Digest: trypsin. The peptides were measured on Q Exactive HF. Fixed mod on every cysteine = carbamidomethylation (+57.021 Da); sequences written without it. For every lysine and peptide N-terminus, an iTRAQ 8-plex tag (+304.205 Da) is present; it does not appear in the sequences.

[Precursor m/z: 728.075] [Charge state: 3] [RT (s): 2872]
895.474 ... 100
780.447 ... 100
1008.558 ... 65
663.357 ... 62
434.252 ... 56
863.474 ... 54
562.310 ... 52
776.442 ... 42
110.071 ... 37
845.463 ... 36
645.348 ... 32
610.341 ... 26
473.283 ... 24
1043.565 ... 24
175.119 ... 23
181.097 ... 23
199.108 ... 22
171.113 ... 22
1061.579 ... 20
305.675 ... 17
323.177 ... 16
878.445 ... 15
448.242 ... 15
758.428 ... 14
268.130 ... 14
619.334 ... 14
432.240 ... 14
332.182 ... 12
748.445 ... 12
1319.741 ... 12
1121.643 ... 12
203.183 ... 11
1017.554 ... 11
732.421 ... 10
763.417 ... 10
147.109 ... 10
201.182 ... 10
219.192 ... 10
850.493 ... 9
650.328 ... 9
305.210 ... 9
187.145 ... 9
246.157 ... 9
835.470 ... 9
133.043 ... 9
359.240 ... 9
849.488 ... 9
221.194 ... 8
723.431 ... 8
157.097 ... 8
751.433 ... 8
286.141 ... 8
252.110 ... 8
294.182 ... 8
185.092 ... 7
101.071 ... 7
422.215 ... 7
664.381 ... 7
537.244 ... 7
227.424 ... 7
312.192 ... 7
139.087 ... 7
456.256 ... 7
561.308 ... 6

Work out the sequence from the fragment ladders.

Neutral precursor mass: 2181.203 Da, from m/z 728.075 at charge 3+.

In the y series, reading runs from the C-terminus and begins at water plus a proton (19.018):
y1 175.119: +156.101 = R
y2 246.157: +71.038 = A
y3 359.240: +113.083 = L/I
y4 473.283: +114.043 = N
y5 610.341: +137.058 = H
y6 723.431: +113.090 = L/I
y7 780.447: +57.016 = G
y8 895.474: +115.027 = a mass that would fit D
y9 1008.558: +113.084 = L/I
y10 1121.643: +113.085 = L/I
y12 1319.741: +198.098 = a gap, perhaps P + T
Gap between the last y ion and the whole peptide (MH+): 862.47 = an unassigned stretch

Start at 1.007 (a proton) and follow the b series from the N-terminus:
b1 434.252: +433.245 = E with the terminal +304.21
b2 562.310: +128.058 = Q
b3 663.357: +101.047 = T
b4 776.442: +113.085 = L/I
b5 863.474: +87.032 = S
b7 1061.579: +198.105 = a gap, perhaps P + T

Result: EQTLS[198.105]LL[115.027]GLHNLAR, incomplete where a mass is shown. Any L could be I.

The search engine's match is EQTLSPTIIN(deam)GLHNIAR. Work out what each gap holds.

198.105 Da is PT, whose residues add up to 198.100.
115.027 Da is N(deam), whose residues add up to 115.027.
The whole peptide comes to 2181.206 Da, against 2181.203 measured.

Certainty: 0.99
Peak assignments: y8 at 895.47, y7 at 780.45, y9 at 1008.56, b3 at 663.36, b1 at 434.25, b5 at 863.47, b2 at 562.31, b4 at 776.44, imm. H at 110.07, b5-H2O at 845.46, b3-H2O at 645.35, y5 at 610.34, y4 at 473.28, b7-H2O at 1043.57, y1 at 175.12, int. PT-H2O at 181.10, int. PT at 199.11, int. GL at 171.11, b7 at 1061.58, y5++ at 305.68, y8-NH3 at 878.45, y8++ at 448.24, b4-H2O at 758.43, int. SPT-H2O at 268.13, a4 at 748.45, y12 at 1319.74, y10 at 1121.64, y7-NH3 at 763.42, cleaved tag at 305.21, y2 at 246.16, y3 at 359.24, y6 at 723.43, int. SP-CO at 157.10, y14-H2O++ at 751.43, int. SPT at 286.14, int. HN at 252.11, int. PTI-H2O at 294.18, int. SP at 185.09, imm. Q at 101.07, int. GLHN at 422.22, int. PTI at 312.19, y4-NH3 at 456.26